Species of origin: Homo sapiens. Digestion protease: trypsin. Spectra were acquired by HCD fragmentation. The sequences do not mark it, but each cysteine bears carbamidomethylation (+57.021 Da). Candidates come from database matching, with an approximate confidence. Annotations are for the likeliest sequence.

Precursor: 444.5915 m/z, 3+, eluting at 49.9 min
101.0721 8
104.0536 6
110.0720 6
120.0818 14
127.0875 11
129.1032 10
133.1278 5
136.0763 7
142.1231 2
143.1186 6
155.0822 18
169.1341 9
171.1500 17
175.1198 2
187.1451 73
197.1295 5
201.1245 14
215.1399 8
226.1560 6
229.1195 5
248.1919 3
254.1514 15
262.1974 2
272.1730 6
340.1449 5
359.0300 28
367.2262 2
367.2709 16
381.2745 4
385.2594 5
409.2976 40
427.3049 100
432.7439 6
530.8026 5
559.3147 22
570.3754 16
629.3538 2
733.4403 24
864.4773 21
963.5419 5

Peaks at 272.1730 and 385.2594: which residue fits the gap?
It works out to 113.0864, which fits leucine or isoleucine (L/I) (residue mass 113.0841).

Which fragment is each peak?
y1 +R (175.1198); y2 +P (272.1730); y3 +L (385.2594); y5 +GK (570.3754); y6 +Y (733.4403); y6²⁺ (367.2262); y7 +M (864.4773); y7²⁺ (432.7439); y8 +V (963.5419); y10²⁺ +GP (559.3147); b2 +TL (215.1399); b10²⁺ (530.8026); b2-H2O (197.1295); b3-H2O (254.1514); a2 (187.1451); internal GP-CO (127.0875); internal GP (155.0822); imm(M) (104.0536); imm(Y) (136.0763)

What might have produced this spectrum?
TLGPVMYGKLPR [0.99]

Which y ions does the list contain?
y1, y2, y3, y5, y6, y7, y8 and y10.